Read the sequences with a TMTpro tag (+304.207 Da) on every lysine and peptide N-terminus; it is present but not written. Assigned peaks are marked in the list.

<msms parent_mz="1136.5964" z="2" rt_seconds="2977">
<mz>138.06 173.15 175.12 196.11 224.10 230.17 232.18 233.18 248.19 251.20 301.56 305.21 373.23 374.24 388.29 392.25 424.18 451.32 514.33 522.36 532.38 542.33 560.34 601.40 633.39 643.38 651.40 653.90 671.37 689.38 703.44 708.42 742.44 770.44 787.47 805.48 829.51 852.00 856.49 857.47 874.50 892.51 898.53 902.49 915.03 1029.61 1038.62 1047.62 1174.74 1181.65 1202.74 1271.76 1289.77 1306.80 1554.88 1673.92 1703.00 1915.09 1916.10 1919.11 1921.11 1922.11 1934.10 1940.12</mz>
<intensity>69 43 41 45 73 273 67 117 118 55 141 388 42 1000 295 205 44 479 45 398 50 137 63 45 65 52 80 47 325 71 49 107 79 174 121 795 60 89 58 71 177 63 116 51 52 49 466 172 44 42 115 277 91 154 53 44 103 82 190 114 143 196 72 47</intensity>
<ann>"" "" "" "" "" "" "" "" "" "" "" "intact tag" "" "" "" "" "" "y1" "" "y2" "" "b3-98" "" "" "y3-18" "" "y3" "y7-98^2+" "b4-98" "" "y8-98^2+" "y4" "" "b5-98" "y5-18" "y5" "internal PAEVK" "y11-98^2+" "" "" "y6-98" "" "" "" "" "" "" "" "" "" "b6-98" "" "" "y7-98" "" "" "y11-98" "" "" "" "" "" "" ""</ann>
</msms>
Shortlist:
- S[Phospho]PAEVKS[Phospho]PGEAK	99%
Calculated mass: 2271.1735 Da | Precursor mass error: +2.1 ppm | Intensity explained: 41% | Backbone bonds with an ion: 5 of 11 | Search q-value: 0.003 | Organism: Mus musculus | Observed mass: 2271.178 Da | Stretches of unproven order: S1-S7

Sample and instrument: Species sampled: Mus musculus. Experimental condition: material: brain. The proteins were cleaved with trypsin. Measured on Q Exactive HF (HCD).